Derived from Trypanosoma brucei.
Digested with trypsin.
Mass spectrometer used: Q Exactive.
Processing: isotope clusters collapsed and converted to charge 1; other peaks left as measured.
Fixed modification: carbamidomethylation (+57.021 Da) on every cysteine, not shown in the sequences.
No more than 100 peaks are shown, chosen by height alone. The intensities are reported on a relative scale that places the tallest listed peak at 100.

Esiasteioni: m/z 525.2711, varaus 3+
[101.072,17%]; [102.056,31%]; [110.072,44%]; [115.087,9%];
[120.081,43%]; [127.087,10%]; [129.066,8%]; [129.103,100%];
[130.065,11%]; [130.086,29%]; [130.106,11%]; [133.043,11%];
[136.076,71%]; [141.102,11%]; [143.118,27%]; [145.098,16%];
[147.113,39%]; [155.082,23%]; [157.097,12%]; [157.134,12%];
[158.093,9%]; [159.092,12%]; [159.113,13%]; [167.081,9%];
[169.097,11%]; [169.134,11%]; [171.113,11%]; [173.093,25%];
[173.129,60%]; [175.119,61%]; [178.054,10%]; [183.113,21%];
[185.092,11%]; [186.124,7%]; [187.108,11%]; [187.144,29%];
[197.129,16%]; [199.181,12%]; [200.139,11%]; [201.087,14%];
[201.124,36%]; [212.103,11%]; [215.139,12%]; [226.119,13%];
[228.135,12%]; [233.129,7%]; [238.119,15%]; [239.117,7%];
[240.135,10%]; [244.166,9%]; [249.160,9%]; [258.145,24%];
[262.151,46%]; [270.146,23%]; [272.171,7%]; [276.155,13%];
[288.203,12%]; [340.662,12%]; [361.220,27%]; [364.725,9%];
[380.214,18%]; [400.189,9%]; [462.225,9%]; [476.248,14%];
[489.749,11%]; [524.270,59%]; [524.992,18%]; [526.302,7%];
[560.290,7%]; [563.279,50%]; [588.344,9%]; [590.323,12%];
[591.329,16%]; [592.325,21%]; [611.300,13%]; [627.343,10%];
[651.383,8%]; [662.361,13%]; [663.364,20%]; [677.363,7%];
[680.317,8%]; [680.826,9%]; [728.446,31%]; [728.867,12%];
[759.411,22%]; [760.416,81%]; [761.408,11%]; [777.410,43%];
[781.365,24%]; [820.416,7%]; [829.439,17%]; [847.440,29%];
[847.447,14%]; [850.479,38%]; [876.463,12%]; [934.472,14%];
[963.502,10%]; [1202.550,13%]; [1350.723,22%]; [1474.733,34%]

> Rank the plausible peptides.
VPYNHSVTLSDVSR - 0.99

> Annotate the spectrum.
imm H at 110.072, imm Y at 136.076, y1-17 at 158.093, a2 at 169.134, y1 at 175.119, b2 at 197.129, y2 at 262.151, b6-18^2+ at 340.662, y3 at 361.220, y4 at 476.248, y5 at 563.279, b5 at 611.300, b6-18 at 680.317, y12-17^2+ at 680.826, y13-18^2+ at 728.867, y7 at 777.410, y13 at 1474.733

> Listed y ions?
y1, y2, y3, y4, y5, y7 and y13.

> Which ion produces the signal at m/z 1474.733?
At m/z 1474.733: y13, corresponding to the last 13 residues (PYNHSVTLSDVSR), charge 1+.

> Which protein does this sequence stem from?
Vesicle tethering protein Uso1/P115-like head domain-containing protein (Tb09.211.4180, Q38D91), residues 1042 to 1055.